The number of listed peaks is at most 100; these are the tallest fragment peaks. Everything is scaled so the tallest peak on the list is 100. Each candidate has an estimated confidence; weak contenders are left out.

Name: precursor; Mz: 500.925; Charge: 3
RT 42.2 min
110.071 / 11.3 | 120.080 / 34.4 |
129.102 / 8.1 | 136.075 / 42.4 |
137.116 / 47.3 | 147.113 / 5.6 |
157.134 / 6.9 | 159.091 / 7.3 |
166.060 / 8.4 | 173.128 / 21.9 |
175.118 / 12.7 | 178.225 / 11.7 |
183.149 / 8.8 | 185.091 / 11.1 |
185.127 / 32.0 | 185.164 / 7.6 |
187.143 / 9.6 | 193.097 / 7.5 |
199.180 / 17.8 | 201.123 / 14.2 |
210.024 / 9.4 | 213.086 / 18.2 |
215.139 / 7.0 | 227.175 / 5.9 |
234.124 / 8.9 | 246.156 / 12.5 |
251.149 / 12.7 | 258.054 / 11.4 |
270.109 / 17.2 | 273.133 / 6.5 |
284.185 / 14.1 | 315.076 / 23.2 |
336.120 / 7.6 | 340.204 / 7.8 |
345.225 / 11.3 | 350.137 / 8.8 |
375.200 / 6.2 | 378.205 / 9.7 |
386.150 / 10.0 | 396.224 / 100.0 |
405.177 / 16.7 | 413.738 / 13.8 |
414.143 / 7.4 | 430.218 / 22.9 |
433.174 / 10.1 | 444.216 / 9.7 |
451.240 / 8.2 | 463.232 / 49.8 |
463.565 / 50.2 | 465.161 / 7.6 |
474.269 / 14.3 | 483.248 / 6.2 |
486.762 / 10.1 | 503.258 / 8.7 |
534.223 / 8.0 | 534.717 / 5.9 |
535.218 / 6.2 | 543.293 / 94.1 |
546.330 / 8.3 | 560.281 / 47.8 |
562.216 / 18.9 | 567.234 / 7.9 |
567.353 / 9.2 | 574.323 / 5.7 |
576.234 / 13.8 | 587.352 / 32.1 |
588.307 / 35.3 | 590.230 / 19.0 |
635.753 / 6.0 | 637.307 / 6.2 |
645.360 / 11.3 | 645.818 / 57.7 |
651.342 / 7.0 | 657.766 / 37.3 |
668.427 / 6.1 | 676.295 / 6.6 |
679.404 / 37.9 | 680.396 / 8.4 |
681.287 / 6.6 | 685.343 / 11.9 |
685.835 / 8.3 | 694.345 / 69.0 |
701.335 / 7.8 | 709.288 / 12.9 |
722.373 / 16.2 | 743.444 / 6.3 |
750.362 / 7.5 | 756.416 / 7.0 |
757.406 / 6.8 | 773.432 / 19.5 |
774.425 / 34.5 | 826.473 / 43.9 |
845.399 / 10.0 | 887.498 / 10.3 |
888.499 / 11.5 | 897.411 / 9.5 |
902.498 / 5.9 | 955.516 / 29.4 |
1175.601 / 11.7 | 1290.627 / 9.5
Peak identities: 185.13 y1 +R[Label:13C(6)15N(4)], 396.22 y3 +PN, 543.29 y4 +F, 679.40 y5 +K[Label:13C(6)15N(2)], 340.20 y5^2, 826.47 y6 +F, 413.74 y6^2, 955.52 y7 +E, 1175.60 y9 +GY, 588.31 y9^2, 1290.63 y10 +D, 645.82 y10^2, 694.35 y11^2 +P, 463.23 y11^3, 637.31 y10-17^2, 685.34 y11-18^2, 685.84 y11-17^2, 183.15 a2, 270.11 internal-PDG, 336.12 internal-DGY, 350.14 internal-GYE, 433.17 internal-PDGY, 465.16 internal-DGYE, 562.22 internal-PDGYE, 709.29 internal-PDGYEF, 120.08 imm. F, 136.08 imm. Y, 463.57 y11^3 iso1
Best match: LPDGYEFK[Label:13C(6)15N(2)]FPNR[Label:13C(6)15N(4)] (prob. 99%)
Theoretical neutral mass: 1499.7528 Da
Matched intensity: 49%

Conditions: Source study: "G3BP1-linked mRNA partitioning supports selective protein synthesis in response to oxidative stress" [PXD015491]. The specimen is from Homo sapiens. Recorded for this sample: strain: PC-3; material: cells; extract: streptavidin pull-down of APEX-biotinylated proteins; silac mix: light empty-vector APEX control and heavy APEX-G3BP1. The proteins underwent trypsin digestion. MS2 spectra: HCD, acquired on Orbitrap Fusion Lumos.